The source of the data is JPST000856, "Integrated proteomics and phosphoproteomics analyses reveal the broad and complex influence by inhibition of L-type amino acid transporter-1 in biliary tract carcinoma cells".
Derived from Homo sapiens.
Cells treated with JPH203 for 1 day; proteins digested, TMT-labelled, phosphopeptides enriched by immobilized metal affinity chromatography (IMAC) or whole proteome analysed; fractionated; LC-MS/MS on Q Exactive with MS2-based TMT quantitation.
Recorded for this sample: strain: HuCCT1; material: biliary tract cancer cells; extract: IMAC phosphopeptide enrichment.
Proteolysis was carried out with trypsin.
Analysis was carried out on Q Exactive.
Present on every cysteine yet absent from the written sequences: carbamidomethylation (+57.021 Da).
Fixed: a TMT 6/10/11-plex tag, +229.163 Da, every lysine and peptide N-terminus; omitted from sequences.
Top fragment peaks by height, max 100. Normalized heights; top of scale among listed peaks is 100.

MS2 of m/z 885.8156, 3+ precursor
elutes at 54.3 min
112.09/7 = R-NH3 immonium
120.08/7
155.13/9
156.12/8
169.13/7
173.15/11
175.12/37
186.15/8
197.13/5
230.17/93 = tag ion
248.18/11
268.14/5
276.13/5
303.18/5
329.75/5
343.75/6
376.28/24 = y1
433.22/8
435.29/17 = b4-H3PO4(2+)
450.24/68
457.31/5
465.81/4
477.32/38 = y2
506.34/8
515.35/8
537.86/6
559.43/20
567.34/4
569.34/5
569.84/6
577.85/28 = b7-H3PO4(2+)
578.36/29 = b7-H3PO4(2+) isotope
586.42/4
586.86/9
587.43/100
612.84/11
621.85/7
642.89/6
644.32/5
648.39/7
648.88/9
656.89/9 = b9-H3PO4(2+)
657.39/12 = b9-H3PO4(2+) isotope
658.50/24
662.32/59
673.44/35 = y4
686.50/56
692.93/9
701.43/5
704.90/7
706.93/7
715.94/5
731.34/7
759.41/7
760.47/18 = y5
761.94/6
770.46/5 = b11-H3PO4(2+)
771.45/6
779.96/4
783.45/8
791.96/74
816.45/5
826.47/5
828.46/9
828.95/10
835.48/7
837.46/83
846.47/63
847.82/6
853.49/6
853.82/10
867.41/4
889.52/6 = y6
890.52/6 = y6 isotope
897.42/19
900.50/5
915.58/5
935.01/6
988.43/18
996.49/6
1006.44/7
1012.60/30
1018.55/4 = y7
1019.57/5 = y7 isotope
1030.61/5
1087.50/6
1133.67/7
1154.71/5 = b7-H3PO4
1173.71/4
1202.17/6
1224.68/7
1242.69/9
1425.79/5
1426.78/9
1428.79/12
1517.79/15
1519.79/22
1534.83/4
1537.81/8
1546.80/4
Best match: RKGS(+79.97)AVDASVQEESPVTK (0.90)
Modified residues: phosphorylation on S4
Molecular formula: C102[13C]12H195N27[15N]3O39P
Precursor mass error: +0.0 ppm
Share of listed intensity explained: 23%
Protein match: Pericentrin (PCNT, O95613)
Precursor neutral mass: 2654.425 Da
Stretches of unproven order: R1-Q11, P15-V16